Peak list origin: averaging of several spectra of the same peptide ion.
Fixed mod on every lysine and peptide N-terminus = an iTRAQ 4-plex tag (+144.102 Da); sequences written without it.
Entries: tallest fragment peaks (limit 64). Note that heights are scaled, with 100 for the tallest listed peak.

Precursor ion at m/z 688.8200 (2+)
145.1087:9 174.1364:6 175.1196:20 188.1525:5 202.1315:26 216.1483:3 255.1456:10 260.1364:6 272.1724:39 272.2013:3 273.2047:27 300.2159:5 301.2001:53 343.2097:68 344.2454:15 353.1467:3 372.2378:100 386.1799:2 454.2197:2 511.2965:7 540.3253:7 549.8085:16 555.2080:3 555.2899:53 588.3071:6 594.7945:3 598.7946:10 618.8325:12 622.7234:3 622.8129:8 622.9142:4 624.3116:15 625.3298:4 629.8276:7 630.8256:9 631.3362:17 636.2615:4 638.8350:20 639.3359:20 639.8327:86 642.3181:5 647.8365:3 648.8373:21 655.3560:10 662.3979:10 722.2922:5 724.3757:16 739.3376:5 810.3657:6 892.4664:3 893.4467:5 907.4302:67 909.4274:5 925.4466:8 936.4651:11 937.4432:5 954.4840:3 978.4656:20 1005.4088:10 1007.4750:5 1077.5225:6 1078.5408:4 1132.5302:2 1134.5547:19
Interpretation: GVAPADS(+79.97)PDAPR
How sure: very high, 99%
PTMs: phosphorylation on S7; Molecular formula: C52[13C]3H90N16[15N]O22P; Intensity explained: 70%; Source protein: Ankyrin repeat and IBR domain-containing protein 1 (Ankib1, Q6ZPS6); Location: 732-743; Organism: Mus musculus; Order taken from the database: P4-A5, P8-D9
Fragment ions: 175.12 (y1 +R), 272.17 (y2 +P), 343.21 (y3 +A), 555.29 (y5 +PD), 722.29 (y6 +S(+79.97)), 1005.41 (y9 +PAD), 202.13 (b1 +G), 301.20 (b2 +V), 372.24 (b3 +A), 540.33 (b5 +PA), 655.36 (b6 +D), 255.15 (y2-17), 624.31 (y6-98), 739.34 (y7-98), 907.43 (y9-98), 454.22 (y9-98^2), 978.47 (y10-98), 724.38 (b7-98), 936.47 (b9-98), 174.14 (a1), 273.20 (a2), 344.25 (a3), 639.83 (prec-98^2), 145.11 (cleaved tag)

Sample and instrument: The sample was prepared from Mus musculus. Dissociation method: HCD.